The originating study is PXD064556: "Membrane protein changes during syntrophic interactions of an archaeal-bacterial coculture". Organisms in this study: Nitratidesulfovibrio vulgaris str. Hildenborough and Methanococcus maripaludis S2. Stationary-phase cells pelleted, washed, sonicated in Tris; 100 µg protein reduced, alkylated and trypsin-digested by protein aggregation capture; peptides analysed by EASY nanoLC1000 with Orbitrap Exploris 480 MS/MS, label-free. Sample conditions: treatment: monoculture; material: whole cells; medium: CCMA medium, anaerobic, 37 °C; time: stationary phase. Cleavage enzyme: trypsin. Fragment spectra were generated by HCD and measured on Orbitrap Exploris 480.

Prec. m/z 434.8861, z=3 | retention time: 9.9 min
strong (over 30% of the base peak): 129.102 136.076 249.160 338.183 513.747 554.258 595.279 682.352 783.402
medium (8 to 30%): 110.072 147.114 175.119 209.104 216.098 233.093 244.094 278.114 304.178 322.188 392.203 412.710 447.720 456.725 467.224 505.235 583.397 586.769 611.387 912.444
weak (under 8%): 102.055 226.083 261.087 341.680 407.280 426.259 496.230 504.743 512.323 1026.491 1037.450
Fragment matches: 175.119 (y1), 338.183 (y2), 467.224 (y3), 554.258 (y4), 682.352 (y5), 341.680 (y5++), 783.402 (y6), 392.203 (y6++), 912.444 (y7), 456.725 (y7++), 1026.491 (y8), 513.747 (y8++), 595.279 (y9++), 447.720 (y7-H2O++), 504.743 (y8-H2O++), 505.235 (y8-NH3++), 586.769 (y9-NH3++), 249.160 (a2), 216.098 (NE-CO internal), 226.083 (NE-H2O internal), 244.094 (NE internal), 278.114 (YN internal), 102.055 (Imm-E), 136.076 (Imm-Y)
Match: LYNETKSEYR
Confidence in the match: secure
Modified residues: none
Elemental formula: C57H87N15O20
Monoisotopic mass: 1301.6252 Da
Mass error: +8.7 ppm
Source protein: UvrABC system protein A (uvrA, Q6LZA0)
Observed mass: 1301.636 Da
Stretches of unproven order: none